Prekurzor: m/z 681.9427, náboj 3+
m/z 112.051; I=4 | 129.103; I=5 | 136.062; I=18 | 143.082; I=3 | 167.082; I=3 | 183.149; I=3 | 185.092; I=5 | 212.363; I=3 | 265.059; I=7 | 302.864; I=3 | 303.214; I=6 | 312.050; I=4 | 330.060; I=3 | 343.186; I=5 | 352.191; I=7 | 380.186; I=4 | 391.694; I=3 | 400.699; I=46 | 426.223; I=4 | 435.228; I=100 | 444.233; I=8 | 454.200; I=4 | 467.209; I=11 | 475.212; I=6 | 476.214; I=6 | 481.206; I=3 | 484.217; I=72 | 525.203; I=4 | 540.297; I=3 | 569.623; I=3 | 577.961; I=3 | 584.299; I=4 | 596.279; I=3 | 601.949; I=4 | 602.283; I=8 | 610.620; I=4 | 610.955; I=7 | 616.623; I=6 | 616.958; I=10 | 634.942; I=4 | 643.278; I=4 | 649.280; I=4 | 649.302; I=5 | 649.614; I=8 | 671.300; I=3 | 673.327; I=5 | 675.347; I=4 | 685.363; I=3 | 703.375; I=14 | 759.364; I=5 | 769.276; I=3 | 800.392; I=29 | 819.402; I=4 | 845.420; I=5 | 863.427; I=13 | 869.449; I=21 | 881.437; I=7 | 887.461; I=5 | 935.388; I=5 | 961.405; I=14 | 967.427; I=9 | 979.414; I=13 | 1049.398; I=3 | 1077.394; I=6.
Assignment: T[+79.9663]SSKESS[+79.9663]PIPS[+79.9663]PTSDRK (very low, 35%); or TS[+79.9663]SKESS[+79.9663]PIPS[+79.9663]PTSDRK (very low, 15%); or TSSKES[+79.9663]S[+79.9663]PIPS[+79.9663]PTSDRK (very low, 15%); or TSS[+79.9663]KESS[+79.9663]PIPS[+79.9663]PTSDRK (very low, 10%); or something unlisted (very low, 25%)
Positional isomers that this scan does not fully resolve.
Precursor neutral mass: 2042.806 Da
Explained peaks under the best match: 303.214 -> y2; 703.375 -> y6; 352.191 -> y6(2+); 967.427 -> y8; 484.217 -> y8(2+); 1077.394 -> b9; 129.103 -> y1-H2O; 685.363 -> y6-H2O; 343.186 -> y6-H2O(2+); 869.449 -> y8-H3PO4; 435.228 -> y8-H3PO4(2+); 475.212 -> y8-H2O(2+); 540.297 -> y10-H3PO4(2+); 602.283 -> b6-H3PO4; 769.276 -> b7-H3PO4; 979.414 -> b9-H3PO4; 1049.398 -> a9; 649.280 -> p-H3PO4(3+); 265.059 -> int(S[+79.9663]P); 649.614 -> p-H3PO4(3+) iso1

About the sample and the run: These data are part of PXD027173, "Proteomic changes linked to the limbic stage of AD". Material from Homo sapiens was analysed. Conditions of this sample: material: brain tissue, entorhinal cortex; clinical group: Alzheimer's disease (Braak stage III-IV); extract: Fe(III)-IMAC phosphopeptide enrichment. The peptides result from digestion with trypsin. Precursors were fragmented using HCD; instrument: Q Exactive HF.